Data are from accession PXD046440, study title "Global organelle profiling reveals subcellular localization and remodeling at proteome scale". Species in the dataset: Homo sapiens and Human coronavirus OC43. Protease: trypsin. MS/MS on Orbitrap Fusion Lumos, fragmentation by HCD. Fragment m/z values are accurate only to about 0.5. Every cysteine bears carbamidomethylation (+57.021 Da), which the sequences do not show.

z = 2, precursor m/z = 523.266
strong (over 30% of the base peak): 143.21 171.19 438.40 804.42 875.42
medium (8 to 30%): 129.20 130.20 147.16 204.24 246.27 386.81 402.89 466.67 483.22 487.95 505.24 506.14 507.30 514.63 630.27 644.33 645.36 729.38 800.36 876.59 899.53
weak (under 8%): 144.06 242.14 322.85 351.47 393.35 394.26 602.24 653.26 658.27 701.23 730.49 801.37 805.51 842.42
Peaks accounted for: 129.20: y1-H2O | 130.20: y1-NH3 | 143.21: a2 | 147.16: y1 | 171.19: b2 | 242.14: b3 | 246.27: y2 | 322.85: y5++ | 393.35: y3 | 402.89: y6++ | 438.40: y7++ | 487.95: y8++ | 507.30: y4 | 514.63: prec-H2O++ | 644.33: y5 | 645.36: y5 M+1 | 653.26: b6 | 800.36: b7 | 801.37: b7 M+1 | 804.42: y6 | 805.51: y6 M+1 | 875.42: y7 | 876.59: y7 M+1 | 899.53: b8
Leading candidate: AVACHNFVK (firm)
PTMs: only the fixed ones
Chemical formula: C46H72N14O12S
Intensity explained: 80%
Backbone bonds with an ion: 8 of 8
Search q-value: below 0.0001
Species: Homo sapiens
Measured neutral mass: 1044.517 Da